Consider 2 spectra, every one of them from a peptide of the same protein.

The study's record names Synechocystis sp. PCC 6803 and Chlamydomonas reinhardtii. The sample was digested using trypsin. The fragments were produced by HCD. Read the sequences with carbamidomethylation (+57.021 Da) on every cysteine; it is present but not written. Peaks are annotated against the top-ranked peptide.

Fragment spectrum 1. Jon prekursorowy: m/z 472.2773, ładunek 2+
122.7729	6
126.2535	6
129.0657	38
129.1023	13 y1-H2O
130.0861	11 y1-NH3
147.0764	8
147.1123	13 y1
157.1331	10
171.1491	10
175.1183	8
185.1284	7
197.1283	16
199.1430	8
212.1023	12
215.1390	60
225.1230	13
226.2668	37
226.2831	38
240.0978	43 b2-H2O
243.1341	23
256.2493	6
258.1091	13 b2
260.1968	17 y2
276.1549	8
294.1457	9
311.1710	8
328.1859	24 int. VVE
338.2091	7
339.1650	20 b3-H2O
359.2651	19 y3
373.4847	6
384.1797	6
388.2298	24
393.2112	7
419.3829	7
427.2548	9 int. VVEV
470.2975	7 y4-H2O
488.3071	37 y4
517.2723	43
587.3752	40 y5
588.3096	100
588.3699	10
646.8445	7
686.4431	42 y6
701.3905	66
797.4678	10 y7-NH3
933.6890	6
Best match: EQVVEVLK
Certainty: secure

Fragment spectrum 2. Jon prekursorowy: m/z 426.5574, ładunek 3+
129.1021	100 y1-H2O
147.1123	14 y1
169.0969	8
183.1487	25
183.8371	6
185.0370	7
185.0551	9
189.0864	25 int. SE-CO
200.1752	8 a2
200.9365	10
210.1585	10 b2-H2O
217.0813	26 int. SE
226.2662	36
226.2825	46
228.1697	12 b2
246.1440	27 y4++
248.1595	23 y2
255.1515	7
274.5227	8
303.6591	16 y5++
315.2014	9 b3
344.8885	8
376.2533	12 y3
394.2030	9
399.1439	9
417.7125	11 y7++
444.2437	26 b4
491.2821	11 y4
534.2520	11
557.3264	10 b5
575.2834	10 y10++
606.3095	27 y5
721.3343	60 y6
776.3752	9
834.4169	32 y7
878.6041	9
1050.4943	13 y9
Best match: KVSELDDDKTK
Certainty: secure

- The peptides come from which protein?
  Uncharacterized protein (CHLRE_06g272850v5, A8HVP7, Chlamydomonas reinhardtii).

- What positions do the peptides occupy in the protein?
  EQVVEVLK (42-49), KVSELDDDKTK (217-227).

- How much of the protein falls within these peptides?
  They cover 19 of 235 residues (8%).